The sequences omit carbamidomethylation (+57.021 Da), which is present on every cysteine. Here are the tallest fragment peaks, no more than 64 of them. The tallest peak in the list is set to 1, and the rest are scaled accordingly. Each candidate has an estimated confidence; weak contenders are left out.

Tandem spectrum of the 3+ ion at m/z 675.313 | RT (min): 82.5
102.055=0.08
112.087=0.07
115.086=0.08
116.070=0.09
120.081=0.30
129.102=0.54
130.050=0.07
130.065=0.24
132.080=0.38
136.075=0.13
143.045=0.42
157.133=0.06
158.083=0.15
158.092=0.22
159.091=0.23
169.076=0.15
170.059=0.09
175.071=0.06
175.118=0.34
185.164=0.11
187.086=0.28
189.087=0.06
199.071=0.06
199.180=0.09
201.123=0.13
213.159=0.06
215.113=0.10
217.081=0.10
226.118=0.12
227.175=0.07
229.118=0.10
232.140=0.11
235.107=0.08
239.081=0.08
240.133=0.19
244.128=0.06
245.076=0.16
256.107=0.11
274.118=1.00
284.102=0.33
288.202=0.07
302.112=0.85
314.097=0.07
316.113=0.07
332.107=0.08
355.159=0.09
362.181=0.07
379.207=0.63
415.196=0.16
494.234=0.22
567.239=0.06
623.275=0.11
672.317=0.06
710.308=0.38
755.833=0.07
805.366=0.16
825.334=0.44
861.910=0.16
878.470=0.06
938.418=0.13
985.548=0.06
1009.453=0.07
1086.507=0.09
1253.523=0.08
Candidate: DWIVEKDEALDSEDFGR (99%)
Mods: none | Calculated monoisotopic mass: 2022.9171 Da | Matched intensity: 66% | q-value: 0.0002 | Protein: BMA-SPC-1 (Bma-spc-1, A0A0H5S2L4) | Residues: 1207-1223 | Protein's organism: Brugia malayi | Residues the ladder does not order: D1-W2, E5-K6, D7-E8
Peak annotations:
175.118  y1
232.140  y2
379.207  y3
494.234  y4
623.275  y5
710.308  y6
825.334  y7
938.418  y8
1009.453  y9
1253.523  y11
755.833  y13^2+
805.366  y14^2+
861.910  y15^2+
302.112  b2
415.196  b3
1086.507  b9
158.092  y1-NH3
215.113  y2-NH3
362.181  y3-NH3
284.102  b2-H2O
274.118  a2
185.164  internal IV-CO
189.087  internal SE-CO
199.071  internal SE-H2O
201.123  internal VE-CO
213.159  internal IV
217.081  internal SE
229.118  internal VE
244.128  internal KD
245.076  internal DE
314.097  internal DSE-H2O
316.113  internal DEA
332.107  internal DSE
102.055  Imm-E
112.087  Imm-R-NH3
120.081  Imm-F
159.091  Imm-W

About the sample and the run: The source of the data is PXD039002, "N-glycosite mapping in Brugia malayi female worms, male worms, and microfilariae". The sample was sourced from Brugia malayi. Recorded for this sample: material: microfilariae; time: microfilariae; treatment: PNGase F deglycosylation in 18O water; extract: total tryptic peptides (no enrichment). For digestion, trypsin was used. MS instrument: Q Exactive | fragmentation: HCD.